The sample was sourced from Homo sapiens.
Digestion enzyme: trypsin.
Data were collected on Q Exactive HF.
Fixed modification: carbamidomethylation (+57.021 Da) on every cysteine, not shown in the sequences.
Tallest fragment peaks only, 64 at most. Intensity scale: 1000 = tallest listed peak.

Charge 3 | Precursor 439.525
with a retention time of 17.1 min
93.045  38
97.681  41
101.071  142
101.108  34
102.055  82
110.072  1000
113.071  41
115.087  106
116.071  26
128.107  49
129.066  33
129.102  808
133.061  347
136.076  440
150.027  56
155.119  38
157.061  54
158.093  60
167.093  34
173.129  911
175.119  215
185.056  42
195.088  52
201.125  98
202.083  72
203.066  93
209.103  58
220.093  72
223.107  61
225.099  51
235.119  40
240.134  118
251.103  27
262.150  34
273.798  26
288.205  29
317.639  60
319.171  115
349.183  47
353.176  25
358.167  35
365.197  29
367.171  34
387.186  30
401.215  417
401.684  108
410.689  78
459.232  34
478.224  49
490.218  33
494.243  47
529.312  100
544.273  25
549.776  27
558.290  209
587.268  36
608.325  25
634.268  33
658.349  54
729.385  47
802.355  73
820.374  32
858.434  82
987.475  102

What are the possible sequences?
HSQHGSVSYNSN
Assignment confidence: 0.99
Alternatives: -

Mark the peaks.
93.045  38 unassigned
97.681  41 unassigned
101.071  142 imm(Q)
101.108  34 unassigned
102.055  82 unassigned
110.072  1000 imm(H)
113.071  41 unassigned
115.087  106 unassigned
116.071  26 unassigned
128.107  49 unassigned
129.066  33 unassigned
129.102  808 unassigned
133.061  347 y1
136.076  440 imm(Y)
150.027  56 unassigned
155.119  38 unassigned
157.061  54 unassigned
158.093  60 unassigned
167.093  34 unassigned
173.129  911 unassigned
175.119  215 unassigned
185.056  42 unassigned
195.088  52 unassigned
201.125  98 unassigned
202.083  72 y2-H2O
203.066  93 y2-NH3
209.103  58 unassigned
220.093  72 y2
223.107  61 unassigned
225.099  51 b2
235.119  40 unassigned
240.134  118 unassigned
251.103  27 unassigned
262.150  34 unassigned
273.798  26 unassigned
288.205  29 unassigned
317.639  60 b6++
319.171  115 unassigned
349.183  47 unassigned
353.176  25 unassigned
358.167  35 b7-H2O++
365.197  29 unassigned
367.171  34 b7++
387.186  30 unassigned
401.215  417 unassigned
401.684  108 b8-H2O++
410.689  78 b8++
459.232  34 unassigned
478.224  49 unassigned
490.218  33 b4
494.243  47 unassigned
529.312  100 unassigned
544.273  25 unassigned
549.776  27 unassigned
558.290  209 unassigned
587.268  36 unassigned
608.325  25 unassigned
634.268  33 b6
658.349  54 unassigned
729.385  47 unassigned
802.355  73 b8-H2O
820.374  32 b8
858.434  82 unassigned
987.475  102 unassigned

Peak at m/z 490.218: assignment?
At m/z 490.218 the ion is b4, which denotes the first 4 residues (HSQH), charge 1+.

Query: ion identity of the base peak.
m/z 110.072 is due to imm(H), that is, the immonium ion of histidine.

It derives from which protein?
Filaggrin (FLG, P20930), residues 3993 to 4004.

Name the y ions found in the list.
y1 and y2.